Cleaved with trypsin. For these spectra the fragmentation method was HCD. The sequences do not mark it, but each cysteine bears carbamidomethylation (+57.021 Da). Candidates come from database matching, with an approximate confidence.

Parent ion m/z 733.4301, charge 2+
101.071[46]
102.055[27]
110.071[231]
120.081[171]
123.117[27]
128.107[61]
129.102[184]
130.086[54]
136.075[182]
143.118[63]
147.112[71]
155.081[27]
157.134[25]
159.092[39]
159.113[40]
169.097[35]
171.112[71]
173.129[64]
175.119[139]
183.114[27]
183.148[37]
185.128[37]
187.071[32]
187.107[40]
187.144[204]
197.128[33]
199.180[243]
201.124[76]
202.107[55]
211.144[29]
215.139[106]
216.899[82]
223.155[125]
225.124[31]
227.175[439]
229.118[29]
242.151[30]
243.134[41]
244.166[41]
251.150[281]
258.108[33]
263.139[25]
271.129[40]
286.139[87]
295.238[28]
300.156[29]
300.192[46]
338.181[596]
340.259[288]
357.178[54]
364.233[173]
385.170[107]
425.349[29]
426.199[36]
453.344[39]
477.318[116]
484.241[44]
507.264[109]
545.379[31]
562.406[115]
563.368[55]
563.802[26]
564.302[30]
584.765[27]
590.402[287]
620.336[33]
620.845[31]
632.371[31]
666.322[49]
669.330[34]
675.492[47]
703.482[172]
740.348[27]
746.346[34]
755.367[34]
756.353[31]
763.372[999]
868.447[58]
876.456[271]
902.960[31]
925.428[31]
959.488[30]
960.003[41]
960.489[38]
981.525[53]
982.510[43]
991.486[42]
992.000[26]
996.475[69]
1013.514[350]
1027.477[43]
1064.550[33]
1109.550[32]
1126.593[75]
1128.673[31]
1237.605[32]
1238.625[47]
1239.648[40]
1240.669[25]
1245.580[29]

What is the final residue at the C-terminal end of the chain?
Residue: arginine (R).

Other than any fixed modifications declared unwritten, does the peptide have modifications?
No, none.

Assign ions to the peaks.
110.07 → Imm-H
136.08 → Imm-Y
155.08 → internal PG
175.12 → y1
183.15 → internal LP-CO
199.18 → a2
211.14 → internal LP
223.16 → internal IH-CO
227.18 → b2
251.15 → internal IH
338.18 → y2
340.26 → b3
364.23 → internal LIH
425.35 → a4
426.20 → internal PGGVD
453.34 → b4
477.32 → internal LLIH
507.26 → y9²⁺
562.41 → a5
563.80 → y10²⁺
564.30 → y10²⁺ M+1
590.40 → b5
666.32 → y6
675.49 → a6
703.48 → b6
746.35 → y7-NH3
763.37 → y7
876.46 → y8
1013.51 → y9
1126.59 → y10
1128.67 → b11

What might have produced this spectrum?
{"LLLIHLPGGVDYR": "99%"}

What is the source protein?
Myosin XVB (Myo15b, I7HPW8), residues 2734 to 2746.

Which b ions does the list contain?
b2, b3, b4, b5, b6 and b11.